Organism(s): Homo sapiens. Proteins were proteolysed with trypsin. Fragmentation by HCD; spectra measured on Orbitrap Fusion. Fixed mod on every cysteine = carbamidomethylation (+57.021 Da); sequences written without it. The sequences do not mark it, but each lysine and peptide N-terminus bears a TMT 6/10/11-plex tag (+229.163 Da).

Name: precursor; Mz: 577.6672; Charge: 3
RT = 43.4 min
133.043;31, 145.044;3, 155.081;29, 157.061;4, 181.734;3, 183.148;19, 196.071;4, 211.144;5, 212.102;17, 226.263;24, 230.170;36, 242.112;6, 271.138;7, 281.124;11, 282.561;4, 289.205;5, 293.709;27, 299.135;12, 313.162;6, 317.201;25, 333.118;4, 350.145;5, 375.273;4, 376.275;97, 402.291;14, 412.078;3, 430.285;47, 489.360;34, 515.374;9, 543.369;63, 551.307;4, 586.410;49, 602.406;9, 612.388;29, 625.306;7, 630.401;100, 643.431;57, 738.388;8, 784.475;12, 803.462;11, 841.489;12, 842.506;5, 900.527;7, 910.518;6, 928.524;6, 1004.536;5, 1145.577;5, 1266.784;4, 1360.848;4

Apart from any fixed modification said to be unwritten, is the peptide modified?
Nope.

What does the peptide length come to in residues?
It contains 13 residues.

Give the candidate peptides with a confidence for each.
SILSPGGSCGPIK [99%]

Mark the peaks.
b4 = 630.401; y1 = 376.275; b3 = 543.369; y4 = 643.431; y3 = 586.410; b2 = 430.285; tag ion = 230.170; y2 = 489.360; imm C(cam) = 133.043; b4-H2O = 612.388; PG internal = 155.081; y3++ = 293.709; b1 = 317.201; PI-CO internal = 183.148; PGG internal = 212.102; a2 = 402.291; b6 = 784.475; SPGG internal = 299.135; b7 = 841.489; y5 = 803.462; a3 = 515.374; a4 = 602.406; a8 = 900.527; b8-H2O = 910.518; b8 = 928.524; SPG internal = 242.112; PI internal = 211.144; y8 = 1004.536; a1 = 289.205; b10 = 1145.577